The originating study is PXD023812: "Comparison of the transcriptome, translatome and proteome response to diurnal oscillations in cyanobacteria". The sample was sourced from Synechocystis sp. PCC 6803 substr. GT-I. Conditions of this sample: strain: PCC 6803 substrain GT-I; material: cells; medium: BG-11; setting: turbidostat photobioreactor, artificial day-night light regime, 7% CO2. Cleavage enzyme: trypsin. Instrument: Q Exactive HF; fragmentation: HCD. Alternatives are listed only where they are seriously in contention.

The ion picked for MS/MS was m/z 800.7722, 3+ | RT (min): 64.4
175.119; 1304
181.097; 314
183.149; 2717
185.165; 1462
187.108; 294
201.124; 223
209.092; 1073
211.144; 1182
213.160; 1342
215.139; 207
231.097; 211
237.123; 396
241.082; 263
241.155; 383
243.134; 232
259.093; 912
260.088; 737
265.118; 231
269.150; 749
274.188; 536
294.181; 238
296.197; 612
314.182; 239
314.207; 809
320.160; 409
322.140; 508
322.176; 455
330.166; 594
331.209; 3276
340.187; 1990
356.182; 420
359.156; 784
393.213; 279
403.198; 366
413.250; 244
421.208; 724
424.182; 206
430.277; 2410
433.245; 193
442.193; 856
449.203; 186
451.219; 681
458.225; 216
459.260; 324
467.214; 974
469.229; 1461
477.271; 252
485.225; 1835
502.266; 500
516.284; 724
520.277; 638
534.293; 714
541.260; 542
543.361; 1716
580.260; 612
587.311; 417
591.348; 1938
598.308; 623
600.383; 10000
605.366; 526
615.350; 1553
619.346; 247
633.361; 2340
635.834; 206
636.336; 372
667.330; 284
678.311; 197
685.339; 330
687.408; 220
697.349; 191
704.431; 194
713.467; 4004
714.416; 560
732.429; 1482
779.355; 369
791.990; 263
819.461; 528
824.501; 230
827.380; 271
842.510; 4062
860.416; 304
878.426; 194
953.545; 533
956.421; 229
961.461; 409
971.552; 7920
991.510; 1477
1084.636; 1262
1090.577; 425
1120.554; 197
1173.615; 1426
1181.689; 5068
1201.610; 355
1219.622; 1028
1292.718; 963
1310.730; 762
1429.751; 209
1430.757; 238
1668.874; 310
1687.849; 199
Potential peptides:
#1 LVTYGVVSGDVT(+27.99)PIEEIGLVGVR: 90%
Modified residues: formylation on T12 | Calculated monoisotopic mass: 2399.2948 Da | Explained intensity: 81% | Cleavages seen: 20 of 22 | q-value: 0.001 | Protein: Allophycocyanin alpha chain (apcA, Q01951) | Position in protein: 91-113 | Organism: Synechocystis sp. | Neutral mass: 2399.295 Da
Annotation: 175.12 (y1); 183.15 (internal PI-CO); 185.17 (a2); 187.11 (internal VS); 201.12 (internal VT); 211.14 (internal PI); 213.16 (b2); 215.14 (internal IE-CO); 231.10 (internal EE-CO); 237.12 (internal TY-CO); 241.08 (internal EE-H2O); 243.13 (internal IE); 259.09 (internal EE); 260.09 (internal SGD); 265.12 (internal TY); 274.19 (y2); 296.20 (b3-H2O); 314.18 (y3-NH3); 314.21 (b3); 320.16 (internal YGV); 322.14 (internal TYG); 322.18 (internal T(+27.99)PI-H2O); 331.21 (y3); 340.19 (internal T(+27.99)PI); 359.16 (internal VSGD); 413.25 (y4-NH3); 421.21 (internal VTYG); 430.28 (y4); 459.26 (b4-H2O); 469.23 (internal T(+27.99)PIE); 477.27 (b4); 516.28 (b5-H2O); 534.29 (b5); 543.36 (y5); 591.35 (y11++); 600.38 (y6); 605.37 (a6); 615.35 (b6-H2O); 633.36 (b6); 704.43 (a7); 713.47 (y7); 714.42 (b7-H2O); 732.43 (b7); 819.46 (b8); 824.50 (y8-H2O); 842.51 (y8); 953.55 (y9-H2O); 971.55 (y9); 991.51 (b10); 1084.64 (y10); 1090.58 (b11); 1181.69 (y11); 1201.61 (b12-H2O); 1219.62 (b12); 1292.72 (y12-H2O); 1310.73 (y12); 1429.75 (b14); 1430.76 (b14 M+1); 1668.87 (y16); 1687.85 (b16)